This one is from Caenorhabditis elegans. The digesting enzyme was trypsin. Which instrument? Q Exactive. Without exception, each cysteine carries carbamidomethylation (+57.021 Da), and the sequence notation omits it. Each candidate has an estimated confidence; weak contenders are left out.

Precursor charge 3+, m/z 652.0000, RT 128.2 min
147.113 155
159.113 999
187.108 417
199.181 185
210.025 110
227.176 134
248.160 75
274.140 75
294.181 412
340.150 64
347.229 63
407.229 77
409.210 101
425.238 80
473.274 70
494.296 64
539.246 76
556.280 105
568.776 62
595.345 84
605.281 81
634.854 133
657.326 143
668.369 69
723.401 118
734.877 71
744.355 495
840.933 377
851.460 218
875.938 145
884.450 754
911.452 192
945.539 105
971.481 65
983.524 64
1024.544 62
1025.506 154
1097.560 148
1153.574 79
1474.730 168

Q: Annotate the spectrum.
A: 147.113 y1 +K, 294.181 y2 +F, 409.210 y3 +D, 556.280 y4 +F, 657.326 y5 +T, 744.355 y6 +S, 971.481 y8 +NI, 840.933 y14²⁺, 884.450 y15²⁺ +S, 187.108 b2 +SV, 274.140 b3 +S, 983.524 b9, 1097.560 b10 +N, 539.246 y4-NH3, 875.938 y15-NH3²⁺, 159.113 a2

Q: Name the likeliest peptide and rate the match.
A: {"SVSPDRIVENISTFDFK": "confident"}

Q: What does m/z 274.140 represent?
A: At m/z 274.140 the ion is b3, which denotes the first 3 residues (SVS), charge 1+.

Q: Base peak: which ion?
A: The signal at m/z 159.113 corresponds to a2, namely the first 2 residues (SV), charge 1+, minus CO.

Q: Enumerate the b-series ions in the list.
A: b2, b3, b9 and b10.